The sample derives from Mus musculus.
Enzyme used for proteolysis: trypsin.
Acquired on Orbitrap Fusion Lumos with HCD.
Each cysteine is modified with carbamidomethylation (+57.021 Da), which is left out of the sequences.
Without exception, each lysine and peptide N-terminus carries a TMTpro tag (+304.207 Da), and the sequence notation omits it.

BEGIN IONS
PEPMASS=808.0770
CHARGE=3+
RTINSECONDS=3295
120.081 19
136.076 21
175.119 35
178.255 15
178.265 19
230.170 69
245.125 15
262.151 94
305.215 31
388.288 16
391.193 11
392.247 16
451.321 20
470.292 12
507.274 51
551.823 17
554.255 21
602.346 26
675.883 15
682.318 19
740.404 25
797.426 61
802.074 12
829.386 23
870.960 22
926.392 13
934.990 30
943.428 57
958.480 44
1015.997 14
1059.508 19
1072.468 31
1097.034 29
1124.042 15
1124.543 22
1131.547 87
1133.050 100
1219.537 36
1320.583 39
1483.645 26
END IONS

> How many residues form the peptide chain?
The peptide is 14 residues long.

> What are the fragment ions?
m/z 175.12: y1
m/z 262.15: y2
m/z 391.19: y3
m/z 554.26: y4
m/z 682.32: y5
m/z 829.39: y6
m/z 943.43: y7
m/z 1072.47: y8
m/z 1219.54: y9
m/z 1320.58: y10
m/z 1483.65: y11
m/z 958.48: y12++
m/z 1016.00: y13++
m/z 392.25: b1
m/z 507.27: b2
m/z 470.29: b3++
m/z 551.82: b4++
m/z 602.35: b5++
m/z 675.88: b6++
m/z 740.40: b7++
m/z 797.43: b8++
m/z 870.96: b9++
m/z 934.99: b10++
m/z 245.13: y2-NH3
m/z 802.07: precursor-H2O+++
m/z 120.08: imm(F)
m/z 136.08: imm(Y)
m/z 305.22: intact tag

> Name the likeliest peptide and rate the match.
SDKYTFENFQYESR (0.99)

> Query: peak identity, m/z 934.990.
m/z 934.990 is assigned as b10++, that is, the first 10 residues (SDKYTFENFQ), charge 2+.

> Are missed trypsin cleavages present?
Number missed: 1, directly after K3.

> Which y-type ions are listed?
y1, y2, y3, y4, y5, y6, y7, y8, y9, y10, y11, y12 and y13.

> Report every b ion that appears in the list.
b1, b2, b3, b4, b5, b6, b7, b8, b9 and b10.